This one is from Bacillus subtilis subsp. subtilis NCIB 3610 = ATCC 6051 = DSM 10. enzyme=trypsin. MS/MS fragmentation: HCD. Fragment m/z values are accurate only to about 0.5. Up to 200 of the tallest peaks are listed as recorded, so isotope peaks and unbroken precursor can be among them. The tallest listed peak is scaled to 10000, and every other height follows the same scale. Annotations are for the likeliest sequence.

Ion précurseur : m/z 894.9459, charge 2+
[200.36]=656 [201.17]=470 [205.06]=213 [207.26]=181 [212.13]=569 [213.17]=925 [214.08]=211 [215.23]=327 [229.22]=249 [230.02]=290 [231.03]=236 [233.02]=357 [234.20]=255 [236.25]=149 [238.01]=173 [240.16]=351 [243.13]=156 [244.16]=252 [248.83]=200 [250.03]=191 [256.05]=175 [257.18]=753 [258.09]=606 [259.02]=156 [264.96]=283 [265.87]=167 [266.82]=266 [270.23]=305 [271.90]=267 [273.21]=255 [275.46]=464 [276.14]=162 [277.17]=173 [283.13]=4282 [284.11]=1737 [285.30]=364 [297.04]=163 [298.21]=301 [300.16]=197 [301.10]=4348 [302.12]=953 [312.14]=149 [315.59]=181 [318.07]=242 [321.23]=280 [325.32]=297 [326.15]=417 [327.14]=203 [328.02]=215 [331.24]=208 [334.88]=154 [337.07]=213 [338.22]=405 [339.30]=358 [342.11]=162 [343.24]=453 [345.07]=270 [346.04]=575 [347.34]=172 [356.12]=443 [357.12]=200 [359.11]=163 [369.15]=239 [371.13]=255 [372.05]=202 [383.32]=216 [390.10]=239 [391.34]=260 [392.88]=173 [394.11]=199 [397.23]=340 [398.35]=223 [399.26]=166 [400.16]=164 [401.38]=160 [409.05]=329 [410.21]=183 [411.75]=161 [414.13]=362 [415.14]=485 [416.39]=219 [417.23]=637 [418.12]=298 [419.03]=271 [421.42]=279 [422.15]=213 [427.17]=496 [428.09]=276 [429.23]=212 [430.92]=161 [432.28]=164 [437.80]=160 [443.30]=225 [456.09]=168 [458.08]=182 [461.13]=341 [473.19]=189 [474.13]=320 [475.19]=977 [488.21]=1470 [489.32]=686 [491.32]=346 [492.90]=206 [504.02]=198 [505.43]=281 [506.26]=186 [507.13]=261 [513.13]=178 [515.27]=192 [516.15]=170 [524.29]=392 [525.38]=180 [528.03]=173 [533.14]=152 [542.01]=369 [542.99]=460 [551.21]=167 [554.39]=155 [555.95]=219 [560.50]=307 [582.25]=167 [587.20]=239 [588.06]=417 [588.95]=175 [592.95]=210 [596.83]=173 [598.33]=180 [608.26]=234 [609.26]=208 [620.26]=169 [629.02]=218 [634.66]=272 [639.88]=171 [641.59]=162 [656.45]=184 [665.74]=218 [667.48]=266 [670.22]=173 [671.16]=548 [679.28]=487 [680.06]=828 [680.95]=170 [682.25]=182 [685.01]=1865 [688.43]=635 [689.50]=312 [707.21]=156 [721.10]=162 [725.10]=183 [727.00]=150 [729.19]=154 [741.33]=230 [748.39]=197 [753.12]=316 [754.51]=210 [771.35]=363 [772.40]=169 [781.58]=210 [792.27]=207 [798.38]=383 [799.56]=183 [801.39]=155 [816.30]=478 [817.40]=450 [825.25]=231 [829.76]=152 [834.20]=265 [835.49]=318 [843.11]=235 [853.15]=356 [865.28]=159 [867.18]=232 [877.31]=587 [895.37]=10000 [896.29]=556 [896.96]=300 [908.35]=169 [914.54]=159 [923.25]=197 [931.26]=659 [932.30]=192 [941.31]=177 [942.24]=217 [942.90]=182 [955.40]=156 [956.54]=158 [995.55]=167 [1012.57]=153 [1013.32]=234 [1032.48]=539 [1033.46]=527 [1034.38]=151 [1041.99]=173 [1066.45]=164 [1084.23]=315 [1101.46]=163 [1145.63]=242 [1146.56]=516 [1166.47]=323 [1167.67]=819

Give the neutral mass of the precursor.
Take the m/z, subtract 1.00728, multiply what remains by 2, and you get 1787.877 Da.

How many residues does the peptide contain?
17 residues in total.

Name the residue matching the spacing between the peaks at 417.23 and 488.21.
The separation is 70.98, consistent with alanine (A) at residue mass 71.04.

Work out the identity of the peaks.
301.10: b3
283.13: b3-H2O
488.21: y5
257.18: y2-H2O
931.26: y9
417.23: y4
688.43: y7
346.04: y3
1032.48: y10
679.28: y13(2+)
415.14: b4-NH3
816.30: y8
798.38: y8-H2O
414.13: b4-H2O
689.50: y7 isotope
932.30: y9 isotope
799.56: y8-H2O isotope
1101.46: b10

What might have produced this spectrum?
{"AQTMPDLTDQTVAAAQK": 0.99}

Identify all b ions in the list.
b3 and b10.

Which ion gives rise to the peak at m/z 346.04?
For m/z 346.04, the assignment is y3: the last 3 residues (AQK), charge 1+.

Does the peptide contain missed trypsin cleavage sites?
Zero.

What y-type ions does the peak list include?
y3, y4, y5, y7, y8, y9, y10 and y13.